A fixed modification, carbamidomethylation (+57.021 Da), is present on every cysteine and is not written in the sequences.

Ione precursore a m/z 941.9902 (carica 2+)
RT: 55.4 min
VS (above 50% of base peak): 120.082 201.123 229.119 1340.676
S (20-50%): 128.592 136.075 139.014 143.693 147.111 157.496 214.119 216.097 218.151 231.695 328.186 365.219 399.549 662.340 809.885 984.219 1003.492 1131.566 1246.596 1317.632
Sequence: DLVNTPPSHLFPAEFAK
Estimated probability: 90%
Modified residues: none
Precursor mass error: +1.8 ppm
Explained intensity: 56%
Protein match: Probable cytosol aminopeptidase (pepA, P9WHT3)
Organism: Mycobacterium tuberculosis
Stretches of unproven order: D1-L2, N4-T5, P6-F11, P12-E14
Ions assigned: y1 at 147.111 | y2 at 218.151 | y3 at 365.219 | y6 at 662.340 | y12 at 1340.676 | b2 at 229.119 | b3 at 328.186 | a2 at 201.123 | int VN at 214.119 | int NT at 216.097 | immonium F at 120.082

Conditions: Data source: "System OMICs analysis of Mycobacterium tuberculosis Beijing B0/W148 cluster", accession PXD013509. Species of origin: Mycobacterium tuberculosis. Sample conditions: material: cells; medium: Middlebrook 7H9 with OADC; extract: whole-cell lysate, in-gel trypsin digest. The protease used was trypsin. The data come from Q Exactive.